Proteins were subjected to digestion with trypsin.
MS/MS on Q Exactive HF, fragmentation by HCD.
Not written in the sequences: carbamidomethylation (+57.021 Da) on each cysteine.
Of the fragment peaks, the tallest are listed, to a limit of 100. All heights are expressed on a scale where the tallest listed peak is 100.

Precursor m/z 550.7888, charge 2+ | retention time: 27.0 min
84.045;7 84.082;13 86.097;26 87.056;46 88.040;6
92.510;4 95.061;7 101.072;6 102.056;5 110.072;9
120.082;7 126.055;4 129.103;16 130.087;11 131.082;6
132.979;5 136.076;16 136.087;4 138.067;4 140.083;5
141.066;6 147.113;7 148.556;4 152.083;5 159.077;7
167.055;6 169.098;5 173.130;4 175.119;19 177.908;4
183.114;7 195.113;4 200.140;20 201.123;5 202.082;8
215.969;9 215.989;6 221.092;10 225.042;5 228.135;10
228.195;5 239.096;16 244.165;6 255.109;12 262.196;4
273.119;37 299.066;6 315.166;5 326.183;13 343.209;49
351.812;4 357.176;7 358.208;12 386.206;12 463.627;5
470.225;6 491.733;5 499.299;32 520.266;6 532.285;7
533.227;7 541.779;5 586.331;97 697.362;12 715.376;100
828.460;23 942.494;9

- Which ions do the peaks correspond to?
  175.119 y1 +R; 343.209 y3 +PA; 499.299 y5 +GV; 586.331 y6 +S; 715.376 y7 +E; 828.460 y8 +L; 942.494 y9 +N; 159.077 b2 +AS; 273.119 b3 +N; 386.206 b4 +L; 326.183 y3-17; 697.362 y7-18; 141.066 b2-18; 255.109 b3-18; 131.082 a2; 358.208 a4; 541.779 precursor-18^2; 169.098 PA internal; 200.140 NL-28 internal; 202.082 SN internal; 228.135 NL internal; 315.166 SNL internal; 357.176 NLE internal; 84.045 E-18 immonium; 86.097 L/I immonium; 87.056 N immonium; 102.056 E immonium

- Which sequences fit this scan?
  ASNLESGVPAR
Probability: 0.99